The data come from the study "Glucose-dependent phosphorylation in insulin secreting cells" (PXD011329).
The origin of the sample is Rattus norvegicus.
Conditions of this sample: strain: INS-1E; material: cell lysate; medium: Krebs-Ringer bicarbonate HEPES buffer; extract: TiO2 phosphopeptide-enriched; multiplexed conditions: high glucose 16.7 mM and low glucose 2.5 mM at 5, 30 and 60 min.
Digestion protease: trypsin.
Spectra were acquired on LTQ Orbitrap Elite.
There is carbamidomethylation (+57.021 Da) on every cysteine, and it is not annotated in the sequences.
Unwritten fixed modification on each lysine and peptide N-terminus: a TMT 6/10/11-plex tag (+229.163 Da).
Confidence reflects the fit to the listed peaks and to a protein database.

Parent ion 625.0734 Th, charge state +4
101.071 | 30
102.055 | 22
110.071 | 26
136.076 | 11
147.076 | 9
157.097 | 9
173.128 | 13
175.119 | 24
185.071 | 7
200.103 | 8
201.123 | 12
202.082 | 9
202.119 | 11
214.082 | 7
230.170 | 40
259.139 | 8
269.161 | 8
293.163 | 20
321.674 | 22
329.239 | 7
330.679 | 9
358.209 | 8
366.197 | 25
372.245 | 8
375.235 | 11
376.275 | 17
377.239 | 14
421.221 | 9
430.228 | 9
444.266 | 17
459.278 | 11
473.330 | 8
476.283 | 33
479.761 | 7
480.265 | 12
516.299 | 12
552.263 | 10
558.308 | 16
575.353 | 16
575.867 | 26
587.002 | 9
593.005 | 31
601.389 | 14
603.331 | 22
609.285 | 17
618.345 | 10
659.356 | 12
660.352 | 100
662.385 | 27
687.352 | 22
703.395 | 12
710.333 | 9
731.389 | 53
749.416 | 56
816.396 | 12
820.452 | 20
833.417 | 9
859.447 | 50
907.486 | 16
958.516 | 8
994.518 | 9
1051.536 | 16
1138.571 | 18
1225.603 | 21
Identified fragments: 175.12 (y1+ +R) | 375.24 (y3+ +VT) | 476.28 (y4+ +T) | 575.35 (y5+ +V) | 662.39 (y6+ +S) | 749.42 (y7+ +S) | 820.45 (y8+ +A) | 907.49 (y9+ +S) | 994.52 (y10+ +S) | 1051.54 (y11+ +G) | 1138.57 (y12+ +S) | 1225.60 (y13+ +S) | 372.25 (b2+ +AA) | 459.28 (b3+ +S) | 516.30 (b4+ +G) | 603.33 (b5+ +S) | 660.35 (b6+ +G) | 731.39 (b7+ +A) | 859.45 (b8+ +Q) | 958.52 (b9+ +V) | 259.14 (y2-NH3+) | 358.21 (y3-NH3+) | 703.40 (a7+) | 157.10 (int(VG)) | 173.13 (int(SI-CO)) | 200.10 (int(AQ)) | 201.12 (int(SI)) | 202.08 (int(GSG)) | 101.07 (Q immonium) | 230.17 (whole tag)
Proposed peptide: AASGSGAQVGGSISSGSSASSVTVTR (99%)
Modified residues: only the fixed ones
Chemical formula: C97[13C]4H174N31[15N]O41
Theoretical neutral mass: 2496.2619 Da
Precursor error: +1.0 ppm
Cleavages seen: 20 of 25
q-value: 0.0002
Protein: Prelamin-A/C (Lmna, P48679)
Protein positions: 600-625
Species: Rattus norvegicus
Precursor neutral mass: 2496.264 Da
Stretches of unproven order: A1-A2, G10-I13, V24-T25